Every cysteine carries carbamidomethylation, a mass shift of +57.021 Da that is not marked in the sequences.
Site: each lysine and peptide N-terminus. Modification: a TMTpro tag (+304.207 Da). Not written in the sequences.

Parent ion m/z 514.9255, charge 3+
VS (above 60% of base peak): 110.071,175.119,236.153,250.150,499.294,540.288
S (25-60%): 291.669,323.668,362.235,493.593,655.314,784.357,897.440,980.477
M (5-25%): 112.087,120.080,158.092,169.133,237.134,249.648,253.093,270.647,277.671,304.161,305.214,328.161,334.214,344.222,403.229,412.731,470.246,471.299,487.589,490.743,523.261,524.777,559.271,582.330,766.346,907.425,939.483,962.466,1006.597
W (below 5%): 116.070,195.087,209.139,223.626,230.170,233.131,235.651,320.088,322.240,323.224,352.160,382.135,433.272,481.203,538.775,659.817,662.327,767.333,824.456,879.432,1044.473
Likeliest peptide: GHM[Oxidation]LEN[Deamidated]HVER
Probability: 99%
Elemental formula: C58[13C]7H104N18[15N]2O21S
Monoisotopic mass: 1541.7581 Da
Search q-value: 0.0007
Source protein: Inter-alpha-trypsin inhibitor heavy chain H1 (ITIH1, P19827)
Peak assignments: 110.071 is imm H; 112.087 is imm R-NH3; 158.092 is y1-NH3; 175.119 is y1; 209.139 is int HV-CO; 237.134 is int HV; 250.150 is b2(2+); 253.093 is int N[Deamidated]H; 270.647 is y4(2+); 304.161 is y2; 305.214 is tag ion; 323.668 is b3(2+); 328.161 is y5(2+); 352.160 is int N[Deamidated]HV; 362.235 is b1; 382.135 is int EN[Deamidated]H; 403.229 is y3; 471.299 is a2; 481.203 is int EN[Deamidated]HV; 493.593 is parent-CH4SO(3+); 499.294 is b2; 523.261 is y4-NH3; 540.288 is y4; 582.330 is b3-CH4SO; 655.314 is y5; 766.346 is y6-H2O; 767.333 is y6-NH3; 784.357 is y6; 824.456 is b5-CH4SO; 879.432 is y7-H2O; 897.440 is y7; 939.483 is b6-CH4SO; 980.477 is y8-CH4SO; 1044.473 is y8

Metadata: The sample comes from Homo sapiens. enzyme=trypsin. Acquired on Orbitrap Exploris 480 with HCD.